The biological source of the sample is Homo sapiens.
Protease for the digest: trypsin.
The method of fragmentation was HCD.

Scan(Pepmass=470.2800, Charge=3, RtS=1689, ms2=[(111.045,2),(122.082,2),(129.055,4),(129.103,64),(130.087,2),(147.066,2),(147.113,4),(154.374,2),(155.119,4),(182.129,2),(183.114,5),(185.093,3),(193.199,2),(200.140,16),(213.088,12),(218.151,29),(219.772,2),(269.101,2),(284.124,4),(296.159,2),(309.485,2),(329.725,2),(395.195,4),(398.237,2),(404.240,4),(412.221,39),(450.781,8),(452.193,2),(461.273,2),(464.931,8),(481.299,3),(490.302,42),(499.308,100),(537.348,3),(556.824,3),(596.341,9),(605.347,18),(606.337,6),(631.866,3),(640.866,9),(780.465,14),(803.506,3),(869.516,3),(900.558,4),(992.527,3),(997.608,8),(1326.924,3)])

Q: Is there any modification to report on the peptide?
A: Nope.

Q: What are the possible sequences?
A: KAPDPPTLKKDAK, probability 0.99

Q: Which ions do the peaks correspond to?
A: 499.308 -> y9++ | 129.103 -> y1-H2O | 490.302 -> y9-H2O++ | 412.221 -> b4 | 218.151 -> y2 | 605.347 -> y11++ | 200.140 -> b2 | 213.088 -> PD internal | 596.341 -> b11++ | 640.866 -> y12++ | 450.781 -> y8++ | 997.608 -> y9 | 183.114 -> b2-NH3 | 284.124 -> APD internal | 147.113 -> y1 | 395.195 -> b4-NH3 | 900.558 -> y8 | 556.824 -> y10++ | 185.093 -> PD-CO internal | 631.866 -> b12++ | 803.506 -> y7 | 461.273 -> y4 | 296.159 -> PPT internal | 182.129 -> b2-H2O | 130.087 -> y1-NH3

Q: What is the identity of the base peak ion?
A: That's y9++ at m/z 499.308, in other words the last 9 residues (PPTLKKDAK), charge 2+.

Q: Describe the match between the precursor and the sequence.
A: Error in ppm: +6.8 (calculated m/z 470.2768).

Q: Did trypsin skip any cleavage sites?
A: Cleavage was missed after K1, K9 and K10, for a total of 3.

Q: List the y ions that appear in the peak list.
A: y1, y2, y4, y7, y8, y9, y10, y11 and y12.